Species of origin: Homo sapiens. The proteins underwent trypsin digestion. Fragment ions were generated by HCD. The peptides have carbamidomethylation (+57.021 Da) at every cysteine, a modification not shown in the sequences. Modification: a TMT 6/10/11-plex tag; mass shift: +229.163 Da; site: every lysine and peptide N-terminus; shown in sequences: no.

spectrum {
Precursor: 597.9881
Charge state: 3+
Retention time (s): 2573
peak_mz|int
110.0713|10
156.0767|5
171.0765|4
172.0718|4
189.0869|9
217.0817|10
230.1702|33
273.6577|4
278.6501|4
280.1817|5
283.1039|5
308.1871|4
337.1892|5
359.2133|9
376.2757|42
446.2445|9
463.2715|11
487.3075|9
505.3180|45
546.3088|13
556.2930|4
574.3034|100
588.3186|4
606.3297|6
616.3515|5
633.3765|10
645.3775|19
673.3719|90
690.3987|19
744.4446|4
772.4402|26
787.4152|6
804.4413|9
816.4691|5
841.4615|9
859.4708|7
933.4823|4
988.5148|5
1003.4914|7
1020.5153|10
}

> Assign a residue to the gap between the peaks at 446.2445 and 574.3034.
That is a gap of 128.0589, so it matches glutamine (Q) (residue mass 128.0586).

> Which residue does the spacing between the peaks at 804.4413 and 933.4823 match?
Taking the difference yields 129.0410, in agreement with glutamate (E), residue mass 129.0426.

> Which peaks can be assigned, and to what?
y1 376.2757, y2 505.3180, y3 633.3765, y4 690.3987, y5 804.4413, y6 933.4823, y7 1020.5153, b1 359.2133, b2 446.2445, b3 574.3034, b4 673.3719, b5 772.4402, b6 859.4708, b7 988.5148, y2-H2O 487.3075, y3-NH3 616.3515, y3-H2O 2+ 308.1871, y4-NH3 2+ 337.1892, y5-NH3 787.4152, y7-NH3 1003.4914, b3-H2O 556.2930, b6-H2O 841.4615, a3 546.3088, a4 645.3775, a5 744.4446, internal NG 172.0718, internal SE-CO 189.0869, internal SE 217.0817, whole tag 230.1702

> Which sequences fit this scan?
1. ESQVVSENGQEK, probability 99%

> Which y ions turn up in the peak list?
y1, y2, y3, y4, y5, y6 and y7.

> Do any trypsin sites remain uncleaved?
Missed sites: 0.

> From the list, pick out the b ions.
b1, b2, b3, b4, b5, b6 and b7.